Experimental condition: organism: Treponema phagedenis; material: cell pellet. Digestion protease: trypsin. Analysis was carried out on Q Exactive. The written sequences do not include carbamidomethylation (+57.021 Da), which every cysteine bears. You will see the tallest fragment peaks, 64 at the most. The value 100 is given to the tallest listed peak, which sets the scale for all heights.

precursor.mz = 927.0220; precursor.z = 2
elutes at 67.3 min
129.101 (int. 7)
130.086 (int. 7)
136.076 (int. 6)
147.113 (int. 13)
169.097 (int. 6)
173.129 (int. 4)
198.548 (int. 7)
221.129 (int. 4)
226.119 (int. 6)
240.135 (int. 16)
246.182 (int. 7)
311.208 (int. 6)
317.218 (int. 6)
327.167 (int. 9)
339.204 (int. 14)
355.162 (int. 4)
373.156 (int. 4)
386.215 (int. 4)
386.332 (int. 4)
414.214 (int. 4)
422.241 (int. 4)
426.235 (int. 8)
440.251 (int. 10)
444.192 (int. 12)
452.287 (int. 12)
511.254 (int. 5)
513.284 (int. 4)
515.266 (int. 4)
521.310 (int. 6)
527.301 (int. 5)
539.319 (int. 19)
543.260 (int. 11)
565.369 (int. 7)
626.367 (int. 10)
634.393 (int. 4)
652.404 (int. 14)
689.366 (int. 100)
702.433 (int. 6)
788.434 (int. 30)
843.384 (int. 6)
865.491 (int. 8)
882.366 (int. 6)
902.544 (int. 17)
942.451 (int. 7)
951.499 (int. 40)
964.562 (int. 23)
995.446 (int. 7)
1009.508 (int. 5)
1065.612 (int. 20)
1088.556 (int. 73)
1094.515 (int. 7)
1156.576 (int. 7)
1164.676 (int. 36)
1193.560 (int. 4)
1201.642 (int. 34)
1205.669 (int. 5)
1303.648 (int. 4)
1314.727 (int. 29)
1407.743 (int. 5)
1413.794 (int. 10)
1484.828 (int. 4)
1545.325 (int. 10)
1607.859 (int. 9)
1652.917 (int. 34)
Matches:
  LSPAAVLLHYVPSGMAVK (0.99)
Modified residues: none; Molecular formula: C86H141N21O22S; Calculated monoisotopic mass: 1852.0281 Da; Precursor mass error: +0.7 ppm; Bonds covered: 12 of 17
Fragment matches:
y1-18: 129.101
y1-17: 130.086
immonium Y: 136.076
y1: 147.113
int PA: 169.097
a2: 173.129
int PAA: 240.135
y2: 246.182
y3: 317.218
int SPAA: 327.167
int PAAV: 339.204
int PSGM: 373.156
int LHY: 414.214
b5-18: 422.241
b5: 440.251
int PSGMA: 444.192
int PAAVL: 452.287
int LHYV: 513.284
b6-18: 521.310
int LLHY: 527.301
b6: 539.319
int PSGMAV: 543.260
int PAAVLL: 565.369
b7-18: 634.393
b7: 652.404
y7: 689.366
y8: 788.434
b9: 902.544
y9: 951.499
b10: 1065.612
y10: 1088.556
b11: 1164.676
y11: 1201.642
y12: 1314.727
y13: 1413.794
y14: 1484.828
b16: 1607.859
y16: 1652.917